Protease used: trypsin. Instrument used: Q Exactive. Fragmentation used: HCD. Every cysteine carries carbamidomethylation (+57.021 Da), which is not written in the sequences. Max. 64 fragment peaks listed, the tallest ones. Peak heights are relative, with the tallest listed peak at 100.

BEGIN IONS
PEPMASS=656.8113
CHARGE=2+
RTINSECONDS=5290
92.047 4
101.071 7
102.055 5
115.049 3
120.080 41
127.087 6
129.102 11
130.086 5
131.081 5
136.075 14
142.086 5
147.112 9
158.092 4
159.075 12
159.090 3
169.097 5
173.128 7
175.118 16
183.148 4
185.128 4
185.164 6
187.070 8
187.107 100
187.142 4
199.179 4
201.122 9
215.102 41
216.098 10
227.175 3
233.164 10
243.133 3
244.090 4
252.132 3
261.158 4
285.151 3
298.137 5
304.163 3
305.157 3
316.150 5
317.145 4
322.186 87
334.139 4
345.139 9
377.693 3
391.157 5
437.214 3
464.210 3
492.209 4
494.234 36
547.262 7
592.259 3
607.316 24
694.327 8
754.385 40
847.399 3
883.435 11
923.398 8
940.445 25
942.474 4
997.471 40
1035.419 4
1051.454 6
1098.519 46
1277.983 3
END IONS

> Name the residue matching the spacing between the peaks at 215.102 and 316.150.
Spacing 101.048 -> threonine (T), residue mass 101.048.

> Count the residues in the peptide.
Residue count: 12.

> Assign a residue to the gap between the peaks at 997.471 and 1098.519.
The two peaks differ by 101.048; this matches threonine (T), residue mass 101.048.

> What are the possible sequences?
* DVTGGEFIGDFR, 99%

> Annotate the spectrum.
102.055 Imm-E | 115.049 internal GG | 120.080 Imm-F | 131.081 internal TG-CO | 158.092 y1-NH3 | 159.075 internal TG | 173.128 internal VT-CO | 175.118 y1 | 187.070 internal GE | 187.107 a2 | 201.122 internal VT | 215.102 b2 | 216.098 internal TGG | 233.164 internal FI-CO | 244.090 internal GGE | 261.158 internal FI | 298.137 b3-H2O | 305.157 y2-NH3 | 316.150 b3 | 322.186 y2 | 334.139 internal GEF | 345.139 internal TGGE | 377.693 y6^2 | 391.157 internal GGEF | 437.214 y3 | 494.234 y4 | 607.316 y5 | 754.385 y6 | 883.435 y7 | 940.445 y8 | 997.471 y9 | 1098.519 y10

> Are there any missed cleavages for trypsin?
No, none.

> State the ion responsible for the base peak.
The ion a2 accounts for m/z 187.107: the first 2 residues (DV), charge 1+, minus CO.

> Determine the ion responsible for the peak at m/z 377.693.
Peak m/z 377.693 -> y6^2: the last 6 residues (FIGDFR), charge 2+.

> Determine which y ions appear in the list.
y1, y2, y3, y4, y5, y6, y7, y8, y9 and y10.